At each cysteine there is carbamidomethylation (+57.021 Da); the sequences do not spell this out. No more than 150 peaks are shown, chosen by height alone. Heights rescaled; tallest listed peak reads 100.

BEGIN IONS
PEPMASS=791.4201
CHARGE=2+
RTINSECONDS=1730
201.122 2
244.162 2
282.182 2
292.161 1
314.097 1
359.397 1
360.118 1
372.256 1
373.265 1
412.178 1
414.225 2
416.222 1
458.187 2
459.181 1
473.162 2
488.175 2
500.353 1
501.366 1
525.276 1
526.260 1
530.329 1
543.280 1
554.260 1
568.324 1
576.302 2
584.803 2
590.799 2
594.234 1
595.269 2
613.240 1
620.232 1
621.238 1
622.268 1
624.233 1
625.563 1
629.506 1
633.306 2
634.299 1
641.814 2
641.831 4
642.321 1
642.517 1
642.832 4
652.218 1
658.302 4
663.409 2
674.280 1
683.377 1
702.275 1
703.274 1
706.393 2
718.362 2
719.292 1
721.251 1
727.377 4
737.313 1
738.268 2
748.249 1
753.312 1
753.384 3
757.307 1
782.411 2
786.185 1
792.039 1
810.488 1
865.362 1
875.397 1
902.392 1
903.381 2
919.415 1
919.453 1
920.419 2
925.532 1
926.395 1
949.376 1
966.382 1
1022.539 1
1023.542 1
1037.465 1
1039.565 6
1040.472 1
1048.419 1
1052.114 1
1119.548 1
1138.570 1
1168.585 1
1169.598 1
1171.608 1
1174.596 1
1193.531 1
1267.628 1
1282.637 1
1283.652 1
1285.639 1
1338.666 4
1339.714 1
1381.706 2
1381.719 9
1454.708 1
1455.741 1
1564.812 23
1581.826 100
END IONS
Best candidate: SLVNEDNFYKKPK (99%)
Calculated mass: 1580.8199 Da
Precursor error: +3.7 ppm
Bond coverage: 11 of 12
Observed mass: 1580.826 Da
Order not shown by the fragments: S1-L2
Fragment assignments: {"201.122": "b2", "244.162": "y2", "282.182": "b3-H2O", "372.256": "y3", "500.353": "y4", "525.276": "b5-H2O", "526.260": "b5-NH3", "543.280": "b5", "584.803": "y9 2+", "633.306": "y10-NH3 2+", "641.831": "y10 2+", "658.302": "b6", "663.409": "y5", "718.362": "b12 2+", "782.411": "p-H2O 2+", "810.488": "y6", "902.392": "b8-NH3", "919.415": "b8", "920.419": "b8 iso1", "1022.539": "y8-NH3", "1039.565": "y8", "1168.585": "y9", "1169.598": "y9 iso1", "1193.531": "b10-NH3", "1282.637": "y10", "1338.666": "b11", "1381.706": "y11", "1581.826": "p"}

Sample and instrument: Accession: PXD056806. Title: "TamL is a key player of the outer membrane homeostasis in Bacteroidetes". The sample was obtained from Flavobacterium johnsoniae. Sample conditions: medium: CYE medium. Digestion: trypsin. Measurements were performed with timsTOF Pro as the instrument.